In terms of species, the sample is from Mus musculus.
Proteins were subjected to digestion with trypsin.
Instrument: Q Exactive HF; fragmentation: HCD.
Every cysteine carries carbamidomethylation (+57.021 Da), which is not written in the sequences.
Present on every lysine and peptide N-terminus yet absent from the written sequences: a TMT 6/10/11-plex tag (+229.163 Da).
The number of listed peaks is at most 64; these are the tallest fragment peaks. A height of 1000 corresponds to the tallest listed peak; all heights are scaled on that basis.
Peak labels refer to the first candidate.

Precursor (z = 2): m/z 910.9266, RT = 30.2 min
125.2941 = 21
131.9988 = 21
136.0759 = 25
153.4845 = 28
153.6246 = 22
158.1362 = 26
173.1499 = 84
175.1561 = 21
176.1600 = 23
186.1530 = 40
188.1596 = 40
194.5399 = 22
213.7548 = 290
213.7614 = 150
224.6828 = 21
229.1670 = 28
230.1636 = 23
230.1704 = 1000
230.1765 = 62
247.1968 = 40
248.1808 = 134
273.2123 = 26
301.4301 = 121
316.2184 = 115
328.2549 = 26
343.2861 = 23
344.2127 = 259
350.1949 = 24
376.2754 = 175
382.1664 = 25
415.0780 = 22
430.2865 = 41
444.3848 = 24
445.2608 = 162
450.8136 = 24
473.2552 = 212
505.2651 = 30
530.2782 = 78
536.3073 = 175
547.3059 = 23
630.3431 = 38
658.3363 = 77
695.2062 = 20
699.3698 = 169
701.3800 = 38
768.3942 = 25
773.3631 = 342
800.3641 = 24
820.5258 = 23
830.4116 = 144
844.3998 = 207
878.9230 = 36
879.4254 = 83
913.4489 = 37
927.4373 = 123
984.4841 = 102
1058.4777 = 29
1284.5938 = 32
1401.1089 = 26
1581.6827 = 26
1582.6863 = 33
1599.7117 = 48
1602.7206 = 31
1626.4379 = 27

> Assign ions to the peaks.
376.2754 is y1; 536.3073 is y2; 699.3698 is y3; 830.4116 is y4; 344.2127 is b1; 473.2552 is b2; 530.2782 is b3; 658.3363 is b4; 773.3631 is b5; 844.3998 is b6; 913.4489 is y5-CH4SO; 984.4841 is y6-CH4SO; 1284.5938 is y9-CH4SO; 927.4373 is b7-CH4SO; 1058.4777 is b8-CH4SO; 316.2184 is a1; 445.2608 is a2; 630.3431 is a4; 878.9230 is prec-CH4SO^2; 136.0759 is imm. Y; 230.1704 is intact tag

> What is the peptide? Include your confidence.
NEGQDAM(ox)MYCK
Conf.: fairly confident, 95%

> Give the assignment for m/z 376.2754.
m/z 376.2754 is identified as y1, representing the last residue (K), charge 1+.

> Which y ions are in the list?
y1, y2, y3 and y4.

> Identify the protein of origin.
Neuroplastin (Nptn, P97300), residues 249 to 259.